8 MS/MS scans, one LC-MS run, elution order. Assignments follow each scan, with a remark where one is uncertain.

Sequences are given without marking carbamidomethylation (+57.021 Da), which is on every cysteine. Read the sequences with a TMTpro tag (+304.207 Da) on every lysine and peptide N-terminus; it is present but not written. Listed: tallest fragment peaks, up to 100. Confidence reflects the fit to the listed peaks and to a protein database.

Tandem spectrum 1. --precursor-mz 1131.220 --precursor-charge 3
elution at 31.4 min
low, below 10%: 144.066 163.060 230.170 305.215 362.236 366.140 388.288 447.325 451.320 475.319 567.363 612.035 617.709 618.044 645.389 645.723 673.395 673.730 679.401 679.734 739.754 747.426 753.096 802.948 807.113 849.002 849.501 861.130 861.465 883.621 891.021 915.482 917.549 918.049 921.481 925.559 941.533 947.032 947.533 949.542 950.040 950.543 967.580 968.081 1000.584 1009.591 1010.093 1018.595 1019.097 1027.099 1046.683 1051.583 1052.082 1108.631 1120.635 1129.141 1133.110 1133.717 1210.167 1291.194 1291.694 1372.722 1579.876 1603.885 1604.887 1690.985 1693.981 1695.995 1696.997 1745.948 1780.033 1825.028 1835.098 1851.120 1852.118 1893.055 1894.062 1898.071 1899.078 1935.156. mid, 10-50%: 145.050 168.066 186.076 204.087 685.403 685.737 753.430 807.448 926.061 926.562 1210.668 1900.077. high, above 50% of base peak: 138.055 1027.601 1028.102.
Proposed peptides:
- GIN[Glycan:HexNAc2Hex7]ESYKK: 90%
Formula: C123[13C]21H238N16[15N]6O68
Bonds covered: 6 of 7
Interpreted peaks: 451.320 (y1 +K), 883.621 (y2 +K), 1046.683 (y3 +Y), 1133.717 (y4 +S), 567.363 (y4^2+), 362.236 (b1 +G), 475.319 (b2 +I), 447.325 (a2), 138.055 (ox HexNAc fragment), 144.066 (ox HexNAc fragment), 168.066 (ox HexNAc-2H2O), 186.076 (ox HexNAc-H2O), 204.087 (ox HexNAc), 366.140 (ox HexHexNAc), 617.709 (Y0^3+), 685.403 (Y1^3+), 753.096 (Y2^3+), 807.113 (Y3^3+), 861.130 (Y4^3+), 926.061 (Y0^2+), 1027.601 (Y1^2+), 1129.141 (Y2^2+), 1210.167 (Y3^2+), 1291.194 (Y4^2+), 1851.120 (Y0), 305.215 (tag ion), 618.044 (Y0^3+ 13C), 685.737 (Y1^3+ 13C), 753.430 (Y2^3+ 13C), 926.562 (Y0^2+ 13C), 1028.102 (Y1^2+ 13C), 1210.668 (Y3^2+ 13C), 1852.118 (Y0 13C)

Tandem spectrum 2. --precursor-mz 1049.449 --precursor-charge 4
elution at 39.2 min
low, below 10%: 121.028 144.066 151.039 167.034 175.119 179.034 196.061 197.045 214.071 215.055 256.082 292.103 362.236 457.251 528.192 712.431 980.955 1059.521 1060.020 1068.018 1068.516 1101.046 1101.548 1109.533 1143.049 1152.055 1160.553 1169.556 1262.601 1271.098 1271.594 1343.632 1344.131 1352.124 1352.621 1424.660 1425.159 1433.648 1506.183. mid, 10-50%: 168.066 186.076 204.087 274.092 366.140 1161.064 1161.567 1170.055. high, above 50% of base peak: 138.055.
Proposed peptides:
- GPPGVN[Glycan:HexNAc4Hex6NeuAc1]GTQGFQGCPGQR at M+1: 90%
Formula: C162[13C]7H270N32[15N]2O86S
Bonds covered: 4 of 17
Interpreted peaks: 175.119 (y1 +R), 457.251 (y4 +PGQ), 362.236 (b1 +G), 712.431 (b5), 138.055 (ox HexNAc fragment), 144.066 (ox HexNAc fragment), 168.066 (ox HexNAc-2H2O), 186.076 (ox HexNAc-H2O), 204.087 (ox HexNAc), 274.092 (ox NeuAc-H2O), 292.103 (ox NeuAc), 366.140 (ox HexHexNAc), 528.192 (ox Hex2HexNAc), 1059.521 (Y0^2+), 1161.064 (Y1^2+), 1262.601 (Y2^2+), 1343.632 (Y3^2+), 1424.660 (Y4^2+), 1060.020 (Y0^2+ 13C), 1161.567 (Y1^2+ 13C), 1344.131 (Y3^2+ 13C), 1425.159 (Y4^2+ 13C)

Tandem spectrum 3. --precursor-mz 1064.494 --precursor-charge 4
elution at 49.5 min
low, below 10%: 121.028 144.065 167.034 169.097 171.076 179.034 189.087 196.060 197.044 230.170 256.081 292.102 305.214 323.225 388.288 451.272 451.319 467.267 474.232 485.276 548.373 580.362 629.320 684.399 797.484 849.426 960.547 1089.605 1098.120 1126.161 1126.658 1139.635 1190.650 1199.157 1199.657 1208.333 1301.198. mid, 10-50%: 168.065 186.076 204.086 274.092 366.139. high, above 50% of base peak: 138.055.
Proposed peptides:
- LEHLYLNNNSIEK with an N-glycan of about 2060 Da, composition not settled: 90%
Interpreted peaks: 451.319 (y1 +K), 580.362 (y2 +E), 684.399 (b3 +LEH), 797.484 (b4 +L), 960.547 (b5 +Y), 138.055 (ox HexNAc fragment), 144.065 (ox HexNAc fragment), 168.065 (ox HexNAc-2H2O), 186.076 (ox HexNAc-H2O), 204.086 (ox HexNAc), 274.092 (ox NeuAc-H2O), 292.102 (ox NeuAc), 366.139 (ox HexHexNAc), 1098.120 (Y0^2+), 1199.657 (Y1^2+), 1301.198 (Y2^2+), 305.214 (tag ion)

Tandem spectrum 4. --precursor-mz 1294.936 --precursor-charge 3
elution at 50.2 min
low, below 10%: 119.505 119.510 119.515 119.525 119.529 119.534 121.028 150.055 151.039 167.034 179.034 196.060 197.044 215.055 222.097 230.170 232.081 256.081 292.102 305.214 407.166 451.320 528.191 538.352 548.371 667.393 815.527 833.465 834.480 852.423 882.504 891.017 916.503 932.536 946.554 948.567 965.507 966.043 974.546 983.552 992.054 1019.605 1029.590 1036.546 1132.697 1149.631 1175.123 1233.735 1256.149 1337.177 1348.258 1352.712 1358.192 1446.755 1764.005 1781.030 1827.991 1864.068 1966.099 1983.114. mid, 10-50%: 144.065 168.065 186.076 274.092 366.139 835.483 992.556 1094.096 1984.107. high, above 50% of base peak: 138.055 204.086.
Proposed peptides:
- NETLALPAESK plus an N-glycan near 2102 Da; its composition is open: 90%
Interpreted peaks: 451.320 (y1 +K), 538.352 (y2 +S), 667.393 (y3 +E), 835.483 (y5 +PA), 948.567 (y6 +L), 1019.605 (y7 +A), 1132.697 (y8 +L), 1233.735 (y9 +T), 833.465 (b5), 946.554 (b6 +L), 138.055 (ox HexNAc fragment), 144.065 (ox HexNAc fragment), 168.065 (ox HexNAc-2H2O), 186.076 (ox HexNAc-H2O), 204.086 (ox HexNAc), 366.139 (ox HexHexNAc), 528.191 (ox Hex2HexNAc), 891.017 (Y0^2+), 992.556 (Y1^2+), 1094.096 (Y2^2+), 1175.123 (Y3^2+), 1256.149 (Y4^2+), 1337.177 (Y5^2+), 1781.030 (Y0), 1984.107 (Y1), 305.214 (tag ion)

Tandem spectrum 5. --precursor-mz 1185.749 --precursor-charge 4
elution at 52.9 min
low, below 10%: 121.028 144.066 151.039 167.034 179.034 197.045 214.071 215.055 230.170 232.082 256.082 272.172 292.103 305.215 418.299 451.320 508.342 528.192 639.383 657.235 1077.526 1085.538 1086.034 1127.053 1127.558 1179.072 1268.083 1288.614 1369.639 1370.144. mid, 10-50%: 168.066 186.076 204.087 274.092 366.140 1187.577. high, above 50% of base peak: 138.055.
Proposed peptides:
- ISEEN[Glycan:HexNAc5Hex6NeuAc2]ETTCYMGK: 90%
Formula: C177[13C]14H309N25[15N]4O103S2
Bonds covered: 4 of 12
Interpreted peaks: 451.320 (y1 +K), 508.342 (y2 +G), 639.383 (y3 +M), 418.299 (b1 +I), 138.055 (ox HexNAc fragment), 144.066 (ox HexNAc fragment), 168.066 (ox HexNAc-2H2O), 186.076 (ox HexNAc-H2O), 204.087 (ox HexNAc), 274.092 (ox NeuAc-H2O), 292.103 (ox NeuAc), 366.140 (ox HexHexNAc), 528.192 (ox Hex2HexNAc), 657.235 (ox HexHexNAcNeuAc), 1085.538 (Y0^2+), 1288.614 (Y2^2+), 1369.639 (Y3^2+), 305.215 (tag ion), 1086.034 (Y0^2+ 13C), 1370.144 (Y3^2+ 13C)

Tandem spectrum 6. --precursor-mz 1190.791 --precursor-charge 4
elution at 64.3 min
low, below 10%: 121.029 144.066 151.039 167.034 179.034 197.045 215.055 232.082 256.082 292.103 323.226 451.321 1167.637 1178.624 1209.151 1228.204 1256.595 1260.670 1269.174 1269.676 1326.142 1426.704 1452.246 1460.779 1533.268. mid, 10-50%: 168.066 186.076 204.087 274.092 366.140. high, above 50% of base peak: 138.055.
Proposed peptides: unknown

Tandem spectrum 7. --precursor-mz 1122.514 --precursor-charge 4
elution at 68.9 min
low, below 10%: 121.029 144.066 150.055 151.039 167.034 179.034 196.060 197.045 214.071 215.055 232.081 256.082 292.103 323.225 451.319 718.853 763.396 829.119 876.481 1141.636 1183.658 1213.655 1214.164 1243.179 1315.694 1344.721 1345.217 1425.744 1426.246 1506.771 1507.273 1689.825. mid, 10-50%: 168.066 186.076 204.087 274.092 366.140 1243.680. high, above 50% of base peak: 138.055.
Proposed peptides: unidentified

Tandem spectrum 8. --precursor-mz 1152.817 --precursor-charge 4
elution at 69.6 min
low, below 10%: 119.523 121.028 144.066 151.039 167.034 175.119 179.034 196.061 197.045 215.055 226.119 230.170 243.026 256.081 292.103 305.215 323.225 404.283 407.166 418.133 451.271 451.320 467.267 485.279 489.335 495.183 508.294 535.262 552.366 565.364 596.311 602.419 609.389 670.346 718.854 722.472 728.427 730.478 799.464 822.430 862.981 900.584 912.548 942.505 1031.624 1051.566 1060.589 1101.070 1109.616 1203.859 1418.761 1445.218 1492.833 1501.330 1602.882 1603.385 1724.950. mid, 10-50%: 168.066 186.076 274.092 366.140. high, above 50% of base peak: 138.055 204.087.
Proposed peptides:
- AIIQGLMPDQNYTVQIIAYNK, glycosylated (about 1607 Da of glycan, composition uncertain): 90%
Interpreted peaks: 451.320 (y1 +K), 565.364 (y2 +N), 728.427 (y3 +Y), 799.464 (y4 +A), 912.548 (y5 +I), 489.335 (b2 +AI), 602.419 (b3 +I), 730.478 (b4 +Q), 900.584 (b6 +GL), 1031.624 (b7 +M), 138.055 (ox HexNAc fragment), 144.066 (ox HexNAc fragment), 168.066 (ox HexNAc-2H2O), 186.076 (ox HexNAc-H2O), 204.087 (ox HexNAc), 366.140 (ox HexHexNAc), 1501.330 (Y0^2+), 1602.882 (Y1^2+), 305.215 (tag ion), 1603.385 (Y1^2+ 13C)

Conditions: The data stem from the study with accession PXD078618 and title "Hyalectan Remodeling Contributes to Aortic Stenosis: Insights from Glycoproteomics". The biological source of the sample is Homo sapiens. Sample conditions: material: aortic valve leaflet; extract: guanidine HCl extract, glycopeptide enriched (HILIC-Z); multiplexed groups: control valve, noncalcified and calcified regions of diseased valve, pooled reference. Protein digestion was performed with trypsin. The mass spectrometer used was Orbitrap Ascend, with HCD as the fragmentation method.